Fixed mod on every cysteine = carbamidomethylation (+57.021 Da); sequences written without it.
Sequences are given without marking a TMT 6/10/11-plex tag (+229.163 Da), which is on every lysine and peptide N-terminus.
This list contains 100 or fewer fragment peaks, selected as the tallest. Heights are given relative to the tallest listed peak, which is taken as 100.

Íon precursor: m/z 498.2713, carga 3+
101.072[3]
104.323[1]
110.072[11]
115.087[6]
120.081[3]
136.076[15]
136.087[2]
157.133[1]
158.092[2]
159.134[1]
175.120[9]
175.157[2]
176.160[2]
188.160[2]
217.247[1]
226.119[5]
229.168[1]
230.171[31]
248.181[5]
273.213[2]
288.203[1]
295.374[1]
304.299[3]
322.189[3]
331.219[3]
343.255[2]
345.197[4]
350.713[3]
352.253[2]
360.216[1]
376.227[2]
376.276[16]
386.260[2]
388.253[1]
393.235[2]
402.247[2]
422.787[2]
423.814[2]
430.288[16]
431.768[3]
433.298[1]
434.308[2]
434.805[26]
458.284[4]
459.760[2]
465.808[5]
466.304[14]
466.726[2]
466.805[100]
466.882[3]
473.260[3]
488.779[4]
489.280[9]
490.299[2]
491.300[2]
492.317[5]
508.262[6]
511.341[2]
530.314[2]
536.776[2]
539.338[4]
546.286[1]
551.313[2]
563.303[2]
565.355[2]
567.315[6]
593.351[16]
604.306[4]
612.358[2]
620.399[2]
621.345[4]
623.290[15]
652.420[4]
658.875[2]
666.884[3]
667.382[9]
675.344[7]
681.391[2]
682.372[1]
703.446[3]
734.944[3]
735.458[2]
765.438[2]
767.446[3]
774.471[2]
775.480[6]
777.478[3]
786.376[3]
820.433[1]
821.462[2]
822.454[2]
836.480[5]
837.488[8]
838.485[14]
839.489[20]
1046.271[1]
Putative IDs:
- TVYPQADSNLR | high, 99%
PTMs: only the fixed ones; Formula: C62[13C]4H106N17[15N]O21; Theoretical neutral mass: 1491.7884 Da; Mass error: +2.4 ppm; Matched intensity: 23%; Precursor neutral mass: 1491.792 Da
Marked peaks: 230.171 (cleaved tag) | 593.351 (b3) | 430.288 (b2) | 136.076 (immonium Y) | 175.120 (y1) | 489.280 (y4) | 675.344 (y6) | 604.306 (y5) | 786.376 (y7-NH3) | 101.072 (immonium Q) | 331.219 (b1) | 158.092 (y1-NH3) | 565.355 (a3) | 402.247 (y3) | 288.203 (y2)

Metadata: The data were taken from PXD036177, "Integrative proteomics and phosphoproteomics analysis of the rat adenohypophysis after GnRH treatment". Sample organism: Rattus norvegicus. The sample: material: adenohypophysis; multiplexed conditions: negative control and GnRH (gonadorelin) treated. For digestion, trypsin was used. Instrument: Q Exactive HF, HCD.